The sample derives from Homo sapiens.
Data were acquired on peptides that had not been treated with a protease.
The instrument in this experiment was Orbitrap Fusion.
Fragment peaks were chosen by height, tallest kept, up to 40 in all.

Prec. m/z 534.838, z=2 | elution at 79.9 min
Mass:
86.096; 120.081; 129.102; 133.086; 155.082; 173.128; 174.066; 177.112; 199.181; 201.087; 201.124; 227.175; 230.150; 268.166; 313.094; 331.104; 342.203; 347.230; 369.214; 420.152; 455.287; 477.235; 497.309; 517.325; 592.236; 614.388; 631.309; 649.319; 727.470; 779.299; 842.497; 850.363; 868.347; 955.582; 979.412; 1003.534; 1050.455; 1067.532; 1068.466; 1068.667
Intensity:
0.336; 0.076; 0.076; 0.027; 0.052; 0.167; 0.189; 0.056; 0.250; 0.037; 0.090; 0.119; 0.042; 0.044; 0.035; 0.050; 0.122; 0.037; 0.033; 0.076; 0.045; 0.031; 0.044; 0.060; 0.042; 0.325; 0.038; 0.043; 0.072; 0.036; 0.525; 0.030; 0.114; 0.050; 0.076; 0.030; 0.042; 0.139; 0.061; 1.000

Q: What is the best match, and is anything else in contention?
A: LIDLPGITKV, probability 99%

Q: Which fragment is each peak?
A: 347.230 is y3+ | 614.388 is y6+ | 727.470 is y7+ | 842.497 is y8+ | 955.582 is y9+ | 227.175 is b2+ | 342.203 is b3+ | 455.287 is b4+ | 199.181 is a2+ | 1068.667 is prec+ | 155.082 is internal-PG | 230.150 is internal-TK | 268.166 is internal-LPG | 369.214 is internal-PGIT | 497.309 is internal-PGITK | 86.096 is L/I immonium